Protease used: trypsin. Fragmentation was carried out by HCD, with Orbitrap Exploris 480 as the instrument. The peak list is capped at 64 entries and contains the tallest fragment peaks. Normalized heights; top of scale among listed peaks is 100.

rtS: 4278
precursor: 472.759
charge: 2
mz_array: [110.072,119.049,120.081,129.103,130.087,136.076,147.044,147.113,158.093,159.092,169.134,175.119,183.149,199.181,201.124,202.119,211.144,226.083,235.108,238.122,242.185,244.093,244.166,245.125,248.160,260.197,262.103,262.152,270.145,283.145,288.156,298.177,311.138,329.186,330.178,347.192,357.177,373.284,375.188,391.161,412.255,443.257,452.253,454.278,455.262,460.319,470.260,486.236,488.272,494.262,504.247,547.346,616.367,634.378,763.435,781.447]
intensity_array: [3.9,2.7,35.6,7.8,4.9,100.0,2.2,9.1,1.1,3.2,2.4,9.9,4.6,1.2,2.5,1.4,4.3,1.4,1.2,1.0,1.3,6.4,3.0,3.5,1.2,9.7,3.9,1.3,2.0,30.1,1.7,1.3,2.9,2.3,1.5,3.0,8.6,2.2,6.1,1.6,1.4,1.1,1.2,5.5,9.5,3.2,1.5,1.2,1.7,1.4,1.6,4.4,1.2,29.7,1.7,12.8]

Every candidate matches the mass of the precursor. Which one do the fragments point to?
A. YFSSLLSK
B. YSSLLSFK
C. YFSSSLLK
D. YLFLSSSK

C (YFSSSLLK). The b and y ion matches total 6 for A, 2 for B, 8 for C and 2 for D.

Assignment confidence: 99%
Assigned peaks: 120.08 is F immonium, 129.10 is y(1)-H2O, 130.09 is y(1)-NH3, 136.08 is Y immonium, 147.11 is y(1), 201.12 is internal SL, 235.11 is internal FS, 242.19 is y(2)-H2O, 244.09 is internal SSS-H2O, 260.20 is y(2), 262.10 is internal SSS, 270.15 is internal SSL-H2O, 283.15 is a(2), 288.16 is internal SSL, 311.14 is b(2), 373.28 is y(3), 375.19 is internal SSSL, 460.32 is y(4), 547.35 is y(5), 616.37 is y(6)-H2O, 634.38 is y(6), 763.44 is y(7)-H2O, 781.45 is y(7)